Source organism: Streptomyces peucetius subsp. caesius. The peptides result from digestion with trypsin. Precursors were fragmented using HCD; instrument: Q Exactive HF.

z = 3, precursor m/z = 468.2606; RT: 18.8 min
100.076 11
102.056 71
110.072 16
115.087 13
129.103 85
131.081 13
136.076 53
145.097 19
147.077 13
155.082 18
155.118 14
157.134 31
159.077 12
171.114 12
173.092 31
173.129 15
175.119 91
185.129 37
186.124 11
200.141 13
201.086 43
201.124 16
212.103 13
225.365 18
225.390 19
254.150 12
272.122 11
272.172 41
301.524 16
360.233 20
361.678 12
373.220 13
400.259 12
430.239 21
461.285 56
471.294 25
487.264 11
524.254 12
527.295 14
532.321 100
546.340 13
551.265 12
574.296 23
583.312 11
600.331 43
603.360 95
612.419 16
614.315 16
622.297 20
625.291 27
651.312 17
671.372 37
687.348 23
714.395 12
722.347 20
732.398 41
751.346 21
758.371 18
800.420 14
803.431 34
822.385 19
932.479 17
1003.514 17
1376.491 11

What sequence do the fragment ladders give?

The precursor ion at m/z 468.2606 carries charge 3+, so its neutral mass is 1401.760 Da.

Here is the y series, read from the C-terminus and starting from water plus a proton (19.018):
y1 175.119: +156.101 = R
y2 360.233: +185.114 = K(+57.02)
y3 461.285: +101.052 = T
y4 532.321: +71.036 = A
y5 603.360: +71.039 = A
y6 732.398: +129.038 = E
y7 803.431: +71.033 = A
y8 932.479: +129.048 = E
y9 1003.514: +71.035 = A
The last y ion falls 399.25 short of MH+, which corresponds to an unassigned stretch

b-ion series, N-terminus onward, starting at 1.007 (a proton):
b2 200.141: +199.134 = maybe A + K; order not shown
b4 400.259: +200.118 = maybe L/I + S, or T + V; order not shown
b5 471.294: +71.035 = A
b6 600.331: +129.037 = E
b7 671.372: +71.041 = A
b8 800.420: +129.048 = E

Result: [199.134][200.118]AEAEAATK(+57.02)R, incomplete where a mass is shown.

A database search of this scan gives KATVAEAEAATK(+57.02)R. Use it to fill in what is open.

- KA: calculated 199.132, observed 199.134
- TV: calculated 200.116, observed 200.118
The whole peptide comes to 1401.758 Da, against 1401.760 measured.

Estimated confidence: 0.90
Annotation: 102.056 [imm(E)] | 175.119 [y1] | 200.141 [b2] | 272.122 [internal-AEA] | 360.233 [y2] | 400.259 [b4] | 461.285 [y3] | 471.294 [b5] | 532.321 [y4] | 583.312 [b6-NH3] | 600.331 [b6] | 603.360 [y5] | 671.372 [b7] | 714.395 [y6-H2O] | 732.398 [y6] | 800.420 [b8] | 803.431 [y7] | 932.479 [y8] | 1003.514 [y9]